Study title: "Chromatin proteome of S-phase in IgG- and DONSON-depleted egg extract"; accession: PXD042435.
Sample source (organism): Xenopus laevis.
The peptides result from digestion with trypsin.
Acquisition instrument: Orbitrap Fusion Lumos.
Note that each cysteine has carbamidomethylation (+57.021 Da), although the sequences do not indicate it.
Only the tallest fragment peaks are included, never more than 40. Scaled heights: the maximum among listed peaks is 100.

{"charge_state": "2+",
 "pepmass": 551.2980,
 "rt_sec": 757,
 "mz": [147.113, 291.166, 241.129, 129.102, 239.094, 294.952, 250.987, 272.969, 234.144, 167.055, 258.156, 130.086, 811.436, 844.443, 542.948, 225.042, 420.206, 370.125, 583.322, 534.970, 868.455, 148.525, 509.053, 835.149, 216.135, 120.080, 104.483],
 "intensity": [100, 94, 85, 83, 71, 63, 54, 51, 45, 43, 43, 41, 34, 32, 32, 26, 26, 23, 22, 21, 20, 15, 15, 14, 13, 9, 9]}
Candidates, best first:
  TRPVEVEGSK [99%]
PTMs: none
Bond coverage: 6 of 9
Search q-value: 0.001
Assigned peaks: 129.102 y1-18 | 130.086 y1-17 | 147.113 y1 | 216.135 y2-18 | 234.144 y2 | 241.129 b2-17 | 258.156 b2 | 291.166 y3 | 420.206 y4 | 583.322 b5 | 811.436 b7 | 844.443 y8 | 868.455 b8